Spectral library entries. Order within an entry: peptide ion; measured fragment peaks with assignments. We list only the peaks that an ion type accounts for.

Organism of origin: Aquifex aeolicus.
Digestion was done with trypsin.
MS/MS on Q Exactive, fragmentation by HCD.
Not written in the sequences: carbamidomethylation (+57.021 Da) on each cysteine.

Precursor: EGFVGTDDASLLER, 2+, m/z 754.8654
(169.061,4) = b2-H2O
(175.118,11) = y1
(187.071,21) = b2
(215.139,4) = int. LE-CO
(243.134,5) = int. LE
(304.162,4) = y2
(316.130,8) = b3-H2O
(334.139,27) = b3
(405.214,5) = int. FVGT
(417.245,4) = y3
(529.760,4) = y10-H2O^2
(579.293,4) = y11-H2O^2
(617.360,8) = y5
(688.400,14) = y6
(803.420,16) = y7
(918.453,21) = y8
(1019.501,19) = y9
(1058.508,13) = y10-H2O
(1076.521,100) = y10
(1175.590,21) = y11
Chance of being right: 99%

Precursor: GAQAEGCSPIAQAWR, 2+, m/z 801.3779
(175.120,13) = y1
(187.071,5) = int. EG
(200.103,10) = int. AQ
(229.128,5) = a3
(257.124,41) = b3
(300.165,4) = a4
(311.134,3) = b4-NH3
(328.160,19) = b4
(329.145,6) = int. QAE
(361.198,15) = y2
(386.166,5) = int. QAEG
(421.235,3) = y7^2
(429.210,5) = a5
(432.235,26) = y3
(439.192,5) = b5-H2O
(440.177,3) = b5-NH3
(457.203,11) = b5
(514.227,3) = b6
(560.293,13) = y4
(631.329,25) = y5
(728.344,8) = y13-H2O^2
(743.281,3) = b8-H2O
(761.290,4) = b8
(792.369,3) = precursor-H2O^2
(841.466,65) = y7
(928.499,46) = y8
(1088.528,25) = y9
(1145.551,100) = y10
(1256.579,3) = y11-H2O
(1274.589,51) = y11
(1345.632,37) = y12
Chance of being right: 99%

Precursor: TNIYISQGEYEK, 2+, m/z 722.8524
(216.098,100) = b2
(329.180,27) = b3
(439.221,13) = y3
(625.286,13) = y5
(840.371,50) = y7
(953.451,35) = y8
(1116.521,52) = y9
(1229.619,15) = y10
Chance of being right: 99%

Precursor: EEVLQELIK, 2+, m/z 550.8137
(231.097,65) = a2
(241.081,32) = b2-H2O
(259.092,60) = b2
(260.196,36) = y2
(340.152,28) = b3-H2O
(371.191,53) = int. LQE
(502.326,62) = y4
(613.360,35) = y5-NH3
(630.384,100) = y5
(743.467,97) = y6
(842.533,67) = y7
Chance of being right: 99%

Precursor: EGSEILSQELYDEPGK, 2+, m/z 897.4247
(199.071,24) = int. SE-H2O
(204.134,17) = y2
(215.138,12) = int. EI-CO
(217.081,16) = int. SE
(243.134,22) = int. EI
(256.092,12) = b3-H2O
(274.103,21) = b3
(301.187,95) = y3
(330.168,15) = int. SEI
(375.153,9) = a4
(385.134,52) = b4-H2O
(387.185,9) = int. GSEI
(403.147,47) = b4
(412.219,22) = y4-H2O
(430.230,23) = y4
(488.237,33) = a5
(498.220,35) = b5-H2O
(516.228,22) = b5
(545.258,29) = y5
(611.306,19) = b6-H2O
(629.318,12) = b6
(708.316,30) = y6
(821.403,26) = y7
(950.448,28) = y8
(955.438,9) = b9-H2O
(1078.506,17) = y9
(1086.529,10) = b10
(1165.536,99) = y10
(1260.621,11) = y11-H2O
(1278.619,100) = y11
(1391.697,30) = y12
Chance of being right: 95%

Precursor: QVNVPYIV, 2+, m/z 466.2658
(200.141,11) = a2
(214.118,11) = int. VN
(228.134,22) = b2
(231.170,32) = y2
(233.128,25) = int. PY-CO
(261.124,35) = int. PY
(324.168,19) = b3-H2O
(325.151,31) = b3-NH3
(342.177,63) = b3
(374.207,12) = int. PYI
(413.251,20) = a4
(423.235,43) = b4-H2O
(424.219,31) = b4-NH3
(441.245,100) = b4
(521.275,11) = b5-NH3
(538.300,34) = b5
(683.351,26) = b6-H2O
(701.364,33) = b6
Chance of being right: 98%